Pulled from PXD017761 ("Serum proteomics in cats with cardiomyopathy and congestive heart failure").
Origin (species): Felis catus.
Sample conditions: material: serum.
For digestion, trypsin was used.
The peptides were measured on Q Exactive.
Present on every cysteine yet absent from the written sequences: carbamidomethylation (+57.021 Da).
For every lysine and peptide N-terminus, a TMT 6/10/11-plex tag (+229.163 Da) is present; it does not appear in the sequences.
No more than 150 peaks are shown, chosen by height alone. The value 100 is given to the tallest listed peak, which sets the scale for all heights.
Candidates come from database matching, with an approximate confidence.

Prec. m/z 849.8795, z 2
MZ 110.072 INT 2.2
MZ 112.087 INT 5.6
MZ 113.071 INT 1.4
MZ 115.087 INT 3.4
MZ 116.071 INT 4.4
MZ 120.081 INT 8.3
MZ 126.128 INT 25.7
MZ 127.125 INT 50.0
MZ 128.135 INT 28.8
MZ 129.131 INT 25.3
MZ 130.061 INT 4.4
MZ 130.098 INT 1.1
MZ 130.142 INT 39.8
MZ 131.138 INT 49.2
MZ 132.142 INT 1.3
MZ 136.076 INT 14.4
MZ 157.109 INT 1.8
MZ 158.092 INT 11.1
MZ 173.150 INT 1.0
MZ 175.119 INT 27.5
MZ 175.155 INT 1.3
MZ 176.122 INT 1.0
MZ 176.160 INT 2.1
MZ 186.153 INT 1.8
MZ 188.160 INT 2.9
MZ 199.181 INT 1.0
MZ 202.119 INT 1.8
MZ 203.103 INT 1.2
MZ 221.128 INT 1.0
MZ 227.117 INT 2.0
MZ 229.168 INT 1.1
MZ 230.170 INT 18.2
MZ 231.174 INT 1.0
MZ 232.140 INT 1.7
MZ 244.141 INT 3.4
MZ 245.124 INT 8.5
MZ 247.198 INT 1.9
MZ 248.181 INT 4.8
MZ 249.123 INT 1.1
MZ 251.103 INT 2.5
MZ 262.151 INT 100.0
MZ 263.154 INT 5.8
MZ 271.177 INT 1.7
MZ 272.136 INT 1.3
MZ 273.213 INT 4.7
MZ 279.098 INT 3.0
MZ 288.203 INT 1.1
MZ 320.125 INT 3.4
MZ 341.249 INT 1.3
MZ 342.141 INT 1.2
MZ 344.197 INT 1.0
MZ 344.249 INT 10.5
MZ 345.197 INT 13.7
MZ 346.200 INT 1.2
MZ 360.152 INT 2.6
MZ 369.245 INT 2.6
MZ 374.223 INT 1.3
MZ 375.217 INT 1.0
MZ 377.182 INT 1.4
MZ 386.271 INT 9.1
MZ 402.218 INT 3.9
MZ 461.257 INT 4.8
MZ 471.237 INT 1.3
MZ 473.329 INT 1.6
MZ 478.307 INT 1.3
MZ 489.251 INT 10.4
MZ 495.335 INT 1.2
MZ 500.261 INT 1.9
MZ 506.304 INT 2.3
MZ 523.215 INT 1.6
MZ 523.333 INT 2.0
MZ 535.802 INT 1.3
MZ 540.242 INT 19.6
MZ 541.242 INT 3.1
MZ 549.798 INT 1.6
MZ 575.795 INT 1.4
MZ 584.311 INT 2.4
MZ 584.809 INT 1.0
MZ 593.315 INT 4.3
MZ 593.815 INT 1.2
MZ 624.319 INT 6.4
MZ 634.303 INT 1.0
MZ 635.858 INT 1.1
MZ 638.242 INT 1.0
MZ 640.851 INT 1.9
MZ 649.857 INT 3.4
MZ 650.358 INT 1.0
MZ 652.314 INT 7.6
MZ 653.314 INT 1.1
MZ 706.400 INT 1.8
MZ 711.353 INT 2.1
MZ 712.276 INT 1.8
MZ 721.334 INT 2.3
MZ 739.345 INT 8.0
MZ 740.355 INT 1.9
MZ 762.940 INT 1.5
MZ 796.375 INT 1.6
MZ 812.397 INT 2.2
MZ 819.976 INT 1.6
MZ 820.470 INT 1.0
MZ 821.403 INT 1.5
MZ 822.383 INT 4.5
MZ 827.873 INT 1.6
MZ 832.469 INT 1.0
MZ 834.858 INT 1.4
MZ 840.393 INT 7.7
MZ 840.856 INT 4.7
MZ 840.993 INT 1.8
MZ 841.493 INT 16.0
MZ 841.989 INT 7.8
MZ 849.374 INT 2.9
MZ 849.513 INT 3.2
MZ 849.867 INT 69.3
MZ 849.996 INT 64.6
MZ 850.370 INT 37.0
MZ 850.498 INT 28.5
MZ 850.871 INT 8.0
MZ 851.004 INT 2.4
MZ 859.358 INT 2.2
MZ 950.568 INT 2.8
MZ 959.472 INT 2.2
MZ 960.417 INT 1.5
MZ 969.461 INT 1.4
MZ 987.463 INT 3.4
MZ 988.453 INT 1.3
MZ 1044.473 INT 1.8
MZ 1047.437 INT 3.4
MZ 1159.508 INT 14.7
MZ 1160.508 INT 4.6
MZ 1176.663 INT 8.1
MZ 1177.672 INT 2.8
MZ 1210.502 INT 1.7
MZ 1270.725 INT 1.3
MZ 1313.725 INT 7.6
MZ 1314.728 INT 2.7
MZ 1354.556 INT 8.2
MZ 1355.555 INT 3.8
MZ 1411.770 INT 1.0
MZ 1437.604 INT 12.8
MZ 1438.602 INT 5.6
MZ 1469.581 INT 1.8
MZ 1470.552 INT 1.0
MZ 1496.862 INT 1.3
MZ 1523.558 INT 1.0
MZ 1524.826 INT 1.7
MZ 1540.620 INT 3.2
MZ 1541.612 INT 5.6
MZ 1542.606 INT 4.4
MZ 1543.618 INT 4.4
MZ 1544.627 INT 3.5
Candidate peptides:
1. DGSYSTFGDYDSR, high, 99%
PTMs: only the fixed ones | Matched intensity: 59% | Bonds covered: 11 of 12 | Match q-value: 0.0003 | Protein's organism: Felis catus
Identified fragments: 112.09: R-NH3 immonium; 120.08: F immonium; 126.13: reporter; 127.13: reporter; 128.14: reporter; 129.13: reporter; 130.14: reporter; 131.14: reporter; 132.14: reporter 13C; 136.08: Y immonium; 157.11: y1-H2O; 158.09: y1-NH3; 175.12: y1; 176.12: y1 13C; 221.13: internal TF-CO; 230.17: cleaved tag; 231.17: cleaved tag 13C; 244.14: y2-H2O; 245.12: y2-NH3; 249.12: internal TF; 251.10: internal SY; 262.15: y2; 263.15: y2 13C; 279.10: internal DY; 320.13: internal FGD; 345.20: b1; 346.20: b1 13C; 360.15: y3-NH3; 374.22: a2; 377.18: y3; 402.22: b2; 461.26: a3; 471.24: b3-H2O; 489.25: b3; 523.22: y4-NH3; 540.24: y4; 541.24: y4 13C; 624.32: a4; 634.30: b4-H2O; 638.24: y5-NH3; 652.31: b4; 653.31: b4 13C; 711.35: a5; 721.33: b5-H2O; 739.35: b5; 740.36: b5 13C; 812.40: a6; 822.38: b6-H2O; 840.39: b6; 859.36: y7; 959.47: a7; 987.46: b7; 1047.44: y9; 1159.51: b9; 1160.51: b9 13C; 1210.50: y10; 1354.56: y12; 1355.56: y12 13C; 1437.60: b11; 1438.60: b11 13C